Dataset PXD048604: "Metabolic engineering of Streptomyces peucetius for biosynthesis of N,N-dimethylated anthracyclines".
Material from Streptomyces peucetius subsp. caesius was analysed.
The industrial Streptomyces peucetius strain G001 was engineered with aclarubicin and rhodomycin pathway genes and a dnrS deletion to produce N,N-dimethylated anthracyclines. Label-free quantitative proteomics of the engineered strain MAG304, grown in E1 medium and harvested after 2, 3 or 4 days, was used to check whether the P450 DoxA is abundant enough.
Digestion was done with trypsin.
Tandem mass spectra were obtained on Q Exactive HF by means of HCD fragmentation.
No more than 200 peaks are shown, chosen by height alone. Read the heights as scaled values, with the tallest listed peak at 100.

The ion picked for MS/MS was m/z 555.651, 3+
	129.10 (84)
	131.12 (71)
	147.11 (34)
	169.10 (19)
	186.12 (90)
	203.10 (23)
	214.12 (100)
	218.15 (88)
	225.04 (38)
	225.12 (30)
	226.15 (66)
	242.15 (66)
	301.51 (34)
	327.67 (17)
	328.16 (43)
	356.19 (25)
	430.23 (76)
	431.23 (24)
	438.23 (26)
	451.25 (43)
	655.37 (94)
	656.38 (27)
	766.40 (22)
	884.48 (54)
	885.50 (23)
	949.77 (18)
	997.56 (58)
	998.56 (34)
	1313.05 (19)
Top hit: LQNVNVITQPKPDAK, confident
PTMs: none
Formula: C73H125N21O23
Backbone bonds with an ion: 8 of 14
Observed mass: 1663.931 Da
Order not shown by the fragments: L1-Q2, V4-V6, T8-Q9, P10-K11, P12-D13
Fragment assignments:
129.10  y1-H2O+
147.11  y1+
186.12  int. NV-CO
214.12  int. NV
218.15  y2+
225.12  b2-NH3+
226.15  int. PK
242.15  b2+
328.16  int. NVN
356.19  b3+
430.23  y4+
431.23  y4+ 13C
438.23  b4-NH3+
655.37  y6+
656.38  y6+ 13C
766.40  y7-NH3+
884.48  y8+
997.56  y9+
998.56  y9+ 13C